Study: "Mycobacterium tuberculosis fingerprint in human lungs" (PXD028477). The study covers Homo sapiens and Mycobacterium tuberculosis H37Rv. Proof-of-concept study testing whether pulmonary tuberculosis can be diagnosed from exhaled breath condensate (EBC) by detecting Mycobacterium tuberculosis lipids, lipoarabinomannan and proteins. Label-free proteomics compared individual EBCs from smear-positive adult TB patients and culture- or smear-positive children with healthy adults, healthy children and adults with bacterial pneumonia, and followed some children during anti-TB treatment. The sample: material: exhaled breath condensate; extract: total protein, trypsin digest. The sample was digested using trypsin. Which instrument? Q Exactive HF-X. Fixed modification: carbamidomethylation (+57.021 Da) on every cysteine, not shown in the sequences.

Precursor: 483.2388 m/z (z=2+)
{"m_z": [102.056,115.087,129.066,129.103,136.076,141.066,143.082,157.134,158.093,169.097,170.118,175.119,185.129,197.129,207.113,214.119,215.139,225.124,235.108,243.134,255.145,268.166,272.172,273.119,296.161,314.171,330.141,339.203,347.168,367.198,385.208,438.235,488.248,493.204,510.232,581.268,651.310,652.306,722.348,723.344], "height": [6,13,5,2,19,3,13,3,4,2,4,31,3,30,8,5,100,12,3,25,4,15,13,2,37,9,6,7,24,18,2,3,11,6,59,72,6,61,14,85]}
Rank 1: ELAAAYGDR
Certainty: confident, 99%
Next best: none
Mods: none
Chemical formula: C41H64N12O15
Theoretical neutral mass: 964.4614 Da
Intensity explained: 84%
Cleavages seen: 6 of 8
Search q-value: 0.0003
Species: Mycobacterium tuberculosis
Precursor neutral mass: 964.463 Da
Labelled peaks:
102.056  a1
115.087  internal AA-CO
136.076  Imm-Y
143.082  internal AA
157.134  internal LA-CO
158.093  y1-NH3
175.119  y1
185.129  internal LA
207.113  internal AY-CO
214.119  internal AAA
215.139  a2
225.124  b2-H2O
235.108  internal AY
243.134  b2
273.119  y2-NH3
296.161  b3-H2O
314.171  b3
330.141  y3-NH3
347.168  y3
367.198  b4-H2O
385.208  b4
438.235  b5-H2O
493.204  y4-NH3
510.232  y4
581.268  y5
652.306  y6
723.344  y7